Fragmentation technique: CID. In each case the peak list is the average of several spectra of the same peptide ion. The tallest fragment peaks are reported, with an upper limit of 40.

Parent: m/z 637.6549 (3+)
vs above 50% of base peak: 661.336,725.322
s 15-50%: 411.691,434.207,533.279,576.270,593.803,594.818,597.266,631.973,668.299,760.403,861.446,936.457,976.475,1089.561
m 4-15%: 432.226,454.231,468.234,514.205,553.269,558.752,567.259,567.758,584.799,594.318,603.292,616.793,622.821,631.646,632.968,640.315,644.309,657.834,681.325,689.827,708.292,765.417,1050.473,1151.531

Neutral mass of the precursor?
Applying (m/z − 1.00728) × 3 yields 1909.943 Da.

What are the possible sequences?
NRDPNAGPLDTVQVC[Carbamidomethyl]VR 0.99

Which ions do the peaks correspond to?
y5 661.336, b7 725.322, y8 976.475, b5 597.266, b11++ 576.270, y6 760.403, b6 668.299, y7 861.446, y10++ 593.803, p-NH3+++ 631.973, y4 533.279, y9 1089.561, y3 434.207, b8++ 411.691, b9++ 468.234, y10-H2O++ 584.799, b7-NH3 708.292, b13++ 689.827, b12-H2O++ 616.793, b11 1151.531, p-H2O+++ 631.646, a6 640.315, y12++ 657.834, b11-NH3++ 567.758, b11-H2O++ 567.259, b10 1050.473, y5-NH3 644.309, b13-NH3++ 681.325

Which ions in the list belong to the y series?
y3, y4, y5, y6, y7, y8, y9, y10 and y12.

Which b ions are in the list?
b5, b6, b7, b8, b9, b10, b11 and b13.

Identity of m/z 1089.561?
m/z 1089.561: y9, the last 9 residues (LDTVQVCVR), charge 1+.